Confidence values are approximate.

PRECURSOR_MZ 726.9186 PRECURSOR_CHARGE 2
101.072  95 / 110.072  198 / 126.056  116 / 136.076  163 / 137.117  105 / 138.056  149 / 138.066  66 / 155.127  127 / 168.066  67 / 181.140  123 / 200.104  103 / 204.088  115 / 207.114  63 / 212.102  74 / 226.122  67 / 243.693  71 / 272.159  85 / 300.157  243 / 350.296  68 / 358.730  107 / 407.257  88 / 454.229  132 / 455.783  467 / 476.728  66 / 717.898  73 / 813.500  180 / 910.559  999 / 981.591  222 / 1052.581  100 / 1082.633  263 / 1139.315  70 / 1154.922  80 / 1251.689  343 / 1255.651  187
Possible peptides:
1. ADLATAPPHVTVVR[Label:13C(6)] [90%]
Molecular formula: C58[13C]6H107N19O19 | Theoretical neutral mass: 1451.8192 Da | Mass error: +2.4 ppm | Matched intensity: 55% | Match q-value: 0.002 | From protein: Leucine-rich repeat-containing protein 47 (LRRC47, Q8N1G4) | Taxon: Homo sapiens | Observed mass: 1451.823 Da | Residues the ladder does not order: A1-L3, P8-V13
Marked peaks:
110.072 → imm. H
181.140 → y1
272.159 → a3
300.157 → b3
407.257 → y7 2+
454.229 → b5-H2O
455.783 → y8 2+
813.500 → y7
910.559 → y8
981.591 → y9
1082.633 → y10

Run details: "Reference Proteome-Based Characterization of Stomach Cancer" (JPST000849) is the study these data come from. Taxonomy: Homo sapiens. Quantitative proteomic characterization of stomach (gastric) cancer cell lines using a SILAC-labelled reference proteome as an internal standard. Several gastric cancer cell lines (SNU-1, SNU-5, SNU-16, MKN-45, MKN-74) were analysed with replicates and peptide fractionation. Recorded for this sample: strain: SNU-16; material: cells; health: stomach cancer; fraction: fraction 6. Protein cleavage by trypsin. Spectra from Q Exactive, fragmentation method HCD.